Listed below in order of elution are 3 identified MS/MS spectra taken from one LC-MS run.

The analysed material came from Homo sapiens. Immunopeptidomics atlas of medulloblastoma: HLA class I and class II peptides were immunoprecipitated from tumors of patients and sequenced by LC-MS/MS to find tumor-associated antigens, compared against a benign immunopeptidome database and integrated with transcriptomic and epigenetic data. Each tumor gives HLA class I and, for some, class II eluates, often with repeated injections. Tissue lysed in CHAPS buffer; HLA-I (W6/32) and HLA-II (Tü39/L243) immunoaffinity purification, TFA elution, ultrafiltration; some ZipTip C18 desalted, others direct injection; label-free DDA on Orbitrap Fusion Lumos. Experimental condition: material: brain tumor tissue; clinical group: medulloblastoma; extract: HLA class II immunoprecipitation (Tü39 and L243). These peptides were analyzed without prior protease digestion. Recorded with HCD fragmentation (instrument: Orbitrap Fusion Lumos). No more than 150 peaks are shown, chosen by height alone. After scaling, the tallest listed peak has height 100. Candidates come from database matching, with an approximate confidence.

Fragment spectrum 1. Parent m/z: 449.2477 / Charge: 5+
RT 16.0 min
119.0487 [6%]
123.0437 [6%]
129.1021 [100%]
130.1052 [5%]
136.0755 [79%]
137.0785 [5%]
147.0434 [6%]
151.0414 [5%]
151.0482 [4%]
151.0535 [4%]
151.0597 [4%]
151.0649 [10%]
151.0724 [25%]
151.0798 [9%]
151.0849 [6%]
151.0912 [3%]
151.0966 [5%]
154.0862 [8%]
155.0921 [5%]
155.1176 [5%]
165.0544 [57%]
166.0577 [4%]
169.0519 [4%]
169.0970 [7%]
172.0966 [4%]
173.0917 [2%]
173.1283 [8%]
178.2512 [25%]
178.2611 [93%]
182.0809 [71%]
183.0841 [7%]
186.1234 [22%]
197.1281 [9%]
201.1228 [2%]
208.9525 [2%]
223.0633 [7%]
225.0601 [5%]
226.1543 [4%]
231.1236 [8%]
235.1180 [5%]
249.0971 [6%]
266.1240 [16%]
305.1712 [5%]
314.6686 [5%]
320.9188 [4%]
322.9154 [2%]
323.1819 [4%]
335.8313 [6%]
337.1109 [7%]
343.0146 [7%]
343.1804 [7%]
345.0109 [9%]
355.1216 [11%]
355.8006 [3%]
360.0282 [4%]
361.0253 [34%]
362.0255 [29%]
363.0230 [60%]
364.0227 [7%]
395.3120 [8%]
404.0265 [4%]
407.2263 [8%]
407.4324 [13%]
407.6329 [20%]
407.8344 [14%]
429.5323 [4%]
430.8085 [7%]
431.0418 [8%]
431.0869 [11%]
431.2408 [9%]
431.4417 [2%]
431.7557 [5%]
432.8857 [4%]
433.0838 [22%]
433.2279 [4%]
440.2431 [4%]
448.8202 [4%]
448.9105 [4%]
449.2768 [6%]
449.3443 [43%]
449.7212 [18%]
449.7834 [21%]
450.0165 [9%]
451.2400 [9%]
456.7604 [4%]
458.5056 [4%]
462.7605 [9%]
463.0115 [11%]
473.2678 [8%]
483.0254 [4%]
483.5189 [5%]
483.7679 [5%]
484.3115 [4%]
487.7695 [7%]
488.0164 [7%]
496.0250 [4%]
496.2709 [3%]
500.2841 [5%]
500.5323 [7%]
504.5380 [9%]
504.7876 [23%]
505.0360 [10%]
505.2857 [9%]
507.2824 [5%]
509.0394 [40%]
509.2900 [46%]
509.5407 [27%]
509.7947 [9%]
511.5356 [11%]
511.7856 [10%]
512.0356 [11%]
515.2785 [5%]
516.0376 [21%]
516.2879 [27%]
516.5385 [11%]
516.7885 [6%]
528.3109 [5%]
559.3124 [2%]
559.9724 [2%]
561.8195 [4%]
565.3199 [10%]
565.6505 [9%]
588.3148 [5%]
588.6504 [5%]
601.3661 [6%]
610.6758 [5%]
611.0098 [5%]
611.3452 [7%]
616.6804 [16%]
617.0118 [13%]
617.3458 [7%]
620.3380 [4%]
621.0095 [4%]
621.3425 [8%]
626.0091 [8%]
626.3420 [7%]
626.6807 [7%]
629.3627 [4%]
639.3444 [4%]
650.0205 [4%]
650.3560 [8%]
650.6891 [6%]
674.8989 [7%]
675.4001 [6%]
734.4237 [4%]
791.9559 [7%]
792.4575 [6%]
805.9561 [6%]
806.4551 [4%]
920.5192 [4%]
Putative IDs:
- GKHQPHKVTQYKKGKDSLY, 0.99
Ion assignments: {"136.0755": "imm Y", "137.0785": "imm Y iso1", "151.0849": "b4³⁺", "169.0970": "b2-NH3", "182.0809": "y1", "183.0841": "y1 iso1", "186.1234": "b2", "305.1712": "b3-H2O", "323.1819": "b3", "343.1804": "b6²⁺", "407.2263": "b7²⁺", "433.2279": "b4-H2O", "451.2400": "b4", "456.7604": "b8²⁺", "507.2824": "b9²⁺", "621.0095": "b16³⁺", "621.3425": "b16³⁺ iso1", "650.0205": "b17³⁺", "650.3560": "b17³⁺ iso1", "650.6891": "b17³⁺ iso2", "920.5192": "y8-H2O"}

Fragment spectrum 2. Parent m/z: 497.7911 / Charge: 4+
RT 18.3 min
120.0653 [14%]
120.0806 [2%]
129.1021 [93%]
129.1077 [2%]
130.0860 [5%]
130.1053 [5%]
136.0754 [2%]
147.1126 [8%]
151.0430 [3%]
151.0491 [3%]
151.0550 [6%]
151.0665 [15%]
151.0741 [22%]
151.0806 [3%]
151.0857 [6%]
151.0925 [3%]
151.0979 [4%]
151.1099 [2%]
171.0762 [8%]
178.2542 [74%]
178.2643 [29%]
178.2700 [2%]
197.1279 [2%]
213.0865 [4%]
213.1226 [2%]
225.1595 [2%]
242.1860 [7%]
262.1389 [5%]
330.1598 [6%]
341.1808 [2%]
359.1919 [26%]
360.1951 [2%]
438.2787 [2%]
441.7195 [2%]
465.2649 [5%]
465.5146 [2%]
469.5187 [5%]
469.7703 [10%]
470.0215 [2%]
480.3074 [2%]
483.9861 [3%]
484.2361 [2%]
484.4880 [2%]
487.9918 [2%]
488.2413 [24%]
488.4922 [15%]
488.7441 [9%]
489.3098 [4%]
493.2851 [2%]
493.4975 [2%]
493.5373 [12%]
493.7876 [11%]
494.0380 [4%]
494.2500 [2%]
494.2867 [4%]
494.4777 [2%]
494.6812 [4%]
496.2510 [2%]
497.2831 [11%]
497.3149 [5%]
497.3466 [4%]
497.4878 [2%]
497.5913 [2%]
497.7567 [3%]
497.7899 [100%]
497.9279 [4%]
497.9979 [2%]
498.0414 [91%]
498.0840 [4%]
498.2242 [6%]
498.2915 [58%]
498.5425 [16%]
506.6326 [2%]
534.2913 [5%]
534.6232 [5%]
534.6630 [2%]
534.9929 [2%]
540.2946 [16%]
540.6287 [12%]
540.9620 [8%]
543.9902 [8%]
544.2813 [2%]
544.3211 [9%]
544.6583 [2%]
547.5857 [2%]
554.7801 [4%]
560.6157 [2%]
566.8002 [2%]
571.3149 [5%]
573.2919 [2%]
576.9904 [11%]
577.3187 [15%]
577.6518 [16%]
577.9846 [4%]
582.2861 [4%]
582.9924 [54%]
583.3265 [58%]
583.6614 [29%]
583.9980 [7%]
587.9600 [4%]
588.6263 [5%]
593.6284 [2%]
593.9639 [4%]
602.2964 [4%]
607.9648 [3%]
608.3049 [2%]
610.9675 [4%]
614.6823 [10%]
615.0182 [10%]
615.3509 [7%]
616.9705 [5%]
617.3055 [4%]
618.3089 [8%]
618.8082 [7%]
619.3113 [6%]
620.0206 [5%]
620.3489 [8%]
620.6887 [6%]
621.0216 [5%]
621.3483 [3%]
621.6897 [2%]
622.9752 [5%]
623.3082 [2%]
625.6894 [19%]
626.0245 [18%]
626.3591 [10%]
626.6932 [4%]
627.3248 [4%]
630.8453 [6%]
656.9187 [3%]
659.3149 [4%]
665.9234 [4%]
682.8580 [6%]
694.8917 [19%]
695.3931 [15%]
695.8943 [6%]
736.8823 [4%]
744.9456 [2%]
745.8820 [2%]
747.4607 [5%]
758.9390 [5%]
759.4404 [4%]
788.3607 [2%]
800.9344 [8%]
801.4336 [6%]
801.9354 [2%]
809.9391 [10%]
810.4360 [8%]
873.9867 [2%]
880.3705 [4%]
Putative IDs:
- LKKAYRKLAKEYHPDK, 0.99
Ion assignments: {"129.1021": "y1-H2O", "130.0860": "y1-NH3", "130.1053": "y1-H2O iso1", "136.0754": "imm Y", "147.1126": "y1", "225.1595": "b2-NH3", "242.1860": "b2", "262.1389": "y2", "330.1598": "y5²⁺", "341.1808": "y3-H2O", "359.1919": "y3", "360.1951": "y3 iso1", "469.5187": "y15⁴⁺", "469.7703": "y15⁴⁺ iso1", "470.0215": "y15⁴⁺ iso2", "493.2851": "parent-H2O⁴⁺", "493.5373": "parent-NH3⁴⁺", "493.7876": "parent-NH3⁴⁺ iso1", "494.0380": "parent-NH3⁴⁺ iso2", "494.2500": "y8²⁺", "494.2867": "parent-NH3⁴⁺ iso3", "497.7899": "parent⁴⁺", "498.0414": "parent⁴⁺ iso1", "498.2915": "parent⁴⁺ iso2", "498.5425": "parent⁴⁺ iso3", "540.2946": "y13³⁺", "540.6287": "y13³⁺ iso1", "540.9620": "y13³⁺ iso2", "543.9902": "b13³⁺", "544.3211": "b13³⁺ iso1", "544.6583": "b13³⁺ iso2", "582.9924": "y14³⁺", "583.3265": "y14³⁺ iso1", "583.6614": "y14³⁺ iso2", "583.9980": "y14³⁺ iso3", "614.6823": "b15³⁺", "615.0182": "b15³⁺ iso1", "615.3509": "b15³⁺ iso2", "625.6894": "y15³⁺", "626.0245": "y15³⁺ iso1", "626.3591": "y15³⁺ iso2", "626.6932": "y15³⁺ iso3", "659.3149": "y5", "788.3607": "y6", "800.9344": "y13-H2O²⁺", "801.4336": "y13-H2O²⁺ iso1", "801.9354": "y13-H2O²⁺ iso2", "809.9391": "y13²⁺", "810.4360": "y13²⁺ iso1", "873.9867": "y14²⁺"}

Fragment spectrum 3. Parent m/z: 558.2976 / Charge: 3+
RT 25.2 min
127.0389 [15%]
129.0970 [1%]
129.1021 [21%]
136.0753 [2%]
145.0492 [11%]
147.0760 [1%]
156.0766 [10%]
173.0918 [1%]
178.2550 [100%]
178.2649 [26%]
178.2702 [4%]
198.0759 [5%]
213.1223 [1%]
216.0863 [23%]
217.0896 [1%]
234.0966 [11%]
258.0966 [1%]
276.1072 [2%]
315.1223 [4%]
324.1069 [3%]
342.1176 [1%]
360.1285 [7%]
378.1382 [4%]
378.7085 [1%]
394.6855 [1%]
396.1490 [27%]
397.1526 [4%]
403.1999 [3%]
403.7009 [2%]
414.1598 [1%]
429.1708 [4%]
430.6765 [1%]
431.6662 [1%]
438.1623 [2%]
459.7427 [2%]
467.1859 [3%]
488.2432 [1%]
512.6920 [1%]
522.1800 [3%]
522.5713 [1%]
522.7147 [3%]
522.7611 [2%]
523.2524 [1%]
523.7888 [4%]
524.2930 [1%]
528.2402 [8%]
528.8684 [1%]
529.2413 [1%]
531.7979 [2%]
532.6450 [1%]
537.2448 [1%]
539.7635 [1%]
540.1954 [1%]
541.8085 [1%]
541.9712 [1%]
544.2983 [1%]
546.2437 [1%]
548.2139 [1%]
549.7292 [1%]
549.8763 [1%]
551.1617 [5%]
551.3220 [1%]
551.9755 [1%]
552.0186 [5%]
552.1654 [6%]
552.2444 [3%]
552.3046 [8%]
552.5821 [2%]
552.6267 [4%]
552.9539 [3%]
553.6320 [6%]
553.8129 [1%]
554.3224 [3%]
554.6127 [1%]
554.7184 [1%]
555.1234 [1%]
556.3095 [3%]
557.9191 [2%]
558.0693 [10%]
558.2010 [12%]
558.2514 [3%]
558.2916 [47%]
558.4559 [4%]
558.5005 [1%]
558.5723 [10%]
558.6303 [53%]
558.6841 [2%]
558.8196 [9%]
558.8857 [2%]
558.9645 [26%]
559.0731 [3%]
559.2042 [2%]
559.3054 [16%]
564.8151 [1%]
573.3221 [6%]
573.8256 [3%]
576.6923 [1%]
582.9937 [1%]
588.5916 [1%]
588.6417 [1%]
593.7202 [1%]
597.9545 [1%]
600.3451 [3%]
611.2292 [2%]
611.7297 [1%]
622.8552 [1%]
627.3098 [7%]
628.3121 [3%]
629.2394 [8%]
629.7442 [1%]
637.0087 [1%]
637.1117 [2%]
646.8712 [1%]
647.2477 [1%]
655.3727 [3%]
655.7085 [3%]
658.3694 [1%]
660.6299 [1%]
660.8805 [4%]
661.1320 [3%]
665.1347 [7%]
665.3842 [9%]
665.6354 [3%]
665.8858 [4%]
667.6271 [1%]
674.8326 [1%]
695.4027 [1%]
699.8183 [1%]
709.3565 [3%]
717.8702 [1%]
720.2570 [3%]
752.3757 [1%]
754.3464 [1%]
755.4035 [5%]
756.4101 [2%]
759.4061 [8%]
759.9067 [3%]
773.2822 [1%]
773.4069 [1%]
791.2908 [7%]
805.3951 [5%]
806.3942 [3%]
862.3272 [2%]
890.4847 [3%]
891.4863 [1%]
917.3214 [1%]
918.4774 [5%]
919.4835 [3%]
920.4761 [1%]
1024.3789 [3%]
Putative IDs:
- KRDNYQIKVVASDH, 0.99
Ion assignments: {"136.0753": "imm Y", "156.0766": "y1", "394.6855": "b6-NH3²⁺", "403.1999": "b6²⁺", "403.7009": "b6²⁺ iso1", "429.1708": "y4", "459.7427": "b7²⁺", "523.7888": "b8²⁺", "524.2930": "b8²⁺ iso1", "528.2402": "y5", "529.2413": "y5 iso1", "552.6267": "parent-NH3³⁺", "558.2916": "parent³⁺", "564.8151": "b9-NH3²⁺", "573.3221": "b9²⁺", "573.8256": "b9²⁺ iso1", "622.8552": "b10²⁺", "627.3098": "y6", "628.3121": "y6 iso1", "658.3694": "b11²⁺", "755.4035": "y7", "756.4101": "y7 iso1", "759.4061": "b13²⁺", "759.9067": "b13²⁺ iso1", "805.3951": "b6", "806.3942": "b6 iso1", "890.4847": "a7", "891.4863": "a7 iso1", "918.4774": "b7", "919.4835": "b7 iso1"}